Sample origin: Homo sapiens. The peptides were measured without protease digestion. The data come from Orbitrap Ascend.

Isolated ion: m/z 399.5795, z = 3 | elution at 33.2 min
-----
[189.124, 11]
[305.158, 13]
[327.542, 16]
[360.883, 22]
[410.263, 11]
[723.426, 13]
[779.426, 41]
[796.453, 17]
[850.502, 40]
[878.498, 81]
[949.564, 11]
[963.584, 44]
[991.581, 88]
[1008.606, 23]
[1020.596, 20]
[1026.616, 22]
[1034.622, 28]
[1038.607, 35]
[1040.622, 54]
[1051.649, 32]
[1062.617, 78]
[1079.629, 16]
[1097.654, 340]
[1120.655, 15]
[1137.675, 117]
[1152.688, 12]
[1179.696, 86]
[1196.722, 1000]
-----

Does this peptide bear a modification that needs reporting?
No modifications to list.

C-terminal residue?
Valine (V).

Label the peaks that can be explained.
189.124 y2; 1040.622 y9; 410.263 b3; 796.453 b6; 1008.606 b8; 779.426 b6-NH3; 878.498 b7-NH3; 991.581 b8-NH3; 1062.617 b9-NH3; 1196.722 parent

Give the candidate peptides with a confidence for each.
  RPRETRVIAV: 99%

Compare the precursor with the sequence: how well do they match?
The calculated m/z equals 399.5789; accordingly, the error equals +1.4 ppm.

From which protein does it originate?
MHC class II transactivator (CIITA, P33076), residues 409 to 418.

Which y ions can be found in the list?
y2 and y9.